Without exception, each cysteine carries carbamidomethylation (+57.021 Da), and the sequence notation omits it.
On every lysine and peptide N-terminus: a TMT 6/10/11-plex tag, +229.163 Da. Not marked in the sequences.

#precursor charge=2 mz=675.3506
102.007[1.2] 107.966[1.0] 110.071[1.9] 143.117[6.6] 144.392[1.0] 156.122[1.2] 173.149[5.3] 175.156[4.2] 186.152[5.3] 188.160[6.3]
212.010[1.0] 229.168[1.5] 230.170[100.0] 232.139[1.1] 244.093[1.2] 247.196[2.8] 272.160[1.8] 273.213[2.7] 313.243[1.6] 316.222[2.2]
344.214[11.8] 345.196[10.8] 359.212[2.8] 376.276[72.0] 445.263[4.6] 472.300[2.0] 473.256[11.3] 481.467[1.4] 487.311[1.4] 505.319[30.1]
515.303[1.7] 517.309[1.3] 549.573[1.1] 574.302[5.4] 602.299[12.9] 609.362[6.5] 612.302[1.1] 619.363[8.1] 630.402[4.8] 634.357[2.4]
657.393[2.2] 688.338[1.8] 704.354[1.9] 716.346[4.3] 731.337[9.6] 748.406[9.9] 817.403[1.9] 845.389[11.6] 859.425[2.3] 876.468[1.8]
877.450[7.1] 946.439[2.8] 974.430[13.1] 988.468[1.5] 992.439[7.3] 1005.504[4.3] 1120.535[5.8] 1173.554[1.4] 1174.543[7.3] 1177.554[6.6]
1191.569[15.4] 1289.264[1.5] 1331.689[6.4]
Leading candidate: DQEGGEEK [highly likely, 95%]
Modifications: only the fixed ones
Formula: C50[13C]8H94N12[15N]2O22
Precursor error: -0.7 ppm
Intensity explained: 66%
Cleavages seen: 6 of 7
Taxon: Homo sapiens
Neutral mass: 1348.687 Da
Interpreted peaks: 376.276 is y1 | 505.319 is y2 | 634.357 is y3 | 748.406 is y5 | 877.450 is y6 | 1005.504 is y7 | 345.196 is b1 | 473.256 is b2 | 602.299 is b3 | 716.346 is b5 | 845.389 is b6 | 974.430 is b7 | 487.311 is y2-H2O | 859.425 is y6-H2O | 988.468 is y7-NH3 | 445.263 is a2 | 574.302 is a3 | 946.439 is a7 | 244.093 is internal-EGG | 230.170 is cleaved tag

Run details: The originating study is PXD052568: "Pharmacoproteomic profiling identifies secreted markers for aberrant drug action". Sample origin: Homo sapiens. The proteins were cleaved with trypsin.